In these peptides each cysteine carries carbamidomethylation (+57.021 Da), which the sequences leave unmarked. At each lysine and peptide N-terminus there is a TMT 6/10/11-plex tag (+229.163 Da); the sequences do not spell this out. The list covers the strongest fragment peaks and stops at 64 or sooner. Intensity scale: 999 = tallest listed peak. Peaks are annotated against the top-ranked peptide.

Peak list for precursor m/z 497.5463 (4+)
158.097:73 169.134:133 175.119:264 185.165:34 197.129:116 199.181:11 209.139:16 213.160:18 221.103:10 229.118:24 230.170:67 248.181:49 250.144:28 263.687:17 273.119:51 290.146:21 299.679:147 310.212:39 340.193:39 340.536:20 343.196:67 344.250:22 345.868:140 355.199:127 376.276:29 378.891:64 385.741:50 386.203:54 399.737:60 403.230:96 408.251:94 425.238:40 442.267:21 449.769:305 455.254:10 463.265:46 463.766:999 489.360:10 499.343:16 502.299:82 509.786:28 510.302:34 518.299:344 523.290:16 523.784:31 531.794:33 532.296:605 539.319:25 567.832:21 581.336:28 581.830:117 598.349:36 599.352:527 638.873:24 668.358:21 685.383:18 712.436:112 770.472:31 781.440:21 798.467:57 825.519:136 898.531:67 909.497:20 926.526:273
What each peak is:
mz,ion
175.12,y1+
290.15,y2+
403.23,y3+
502.30,y4+
599.35,y5+
712.44,y6+
825.52,y7+
598.35,b3+
299.68,b3++
685.38,b4+
343.20,b4++
798.47,b5+
399.74,b5++
926.53,b6+
463.77,b6++
532.30,b7++
355.20,b7+++
581.83,b8++
273.12,y2-NH3+
386.20,y3-NH3+
668.36,b4-NH3+
781.44,b5-NH3+
909.50,b6-NH3+
455.25,b6-NH3++
523.29,b7-H2O++
523.78,b7-NH3++
770.47,a5+
898.53,a6+
169.13,int PV-CO
185.17,int VL-CO
197.13,int PV
213.16,int VL
229.12,int LD
310.21,int LPV
425.24,int PVLD
230.17,tag ion
Peptide call: RPDSLQHVLLPVLDR - high
Modifications: only the fixed ones
Calculated monoisotopic mass: 1986.1577 Da
Error: -0.8 ppm
Cleavages seen: 12 of 14
Measured neutral mass: 1986.156 Da
Order not fixed by the main ion series: R1-D3

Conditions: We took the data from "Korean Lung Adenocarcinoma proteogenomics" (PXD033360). The analysed material came from Homo sapiens. Experimental condition: material: lung tissue; clinical group: never-smoker lung adenocarcinoma without EGFR or ALK alteration; extract: tryptic peptides, high-pH reversed-phase fraction, global proteome; fraction: 12. For digestion, trypsin was used. Acquisition details: instrument Q Exactive, fragmentation HCD.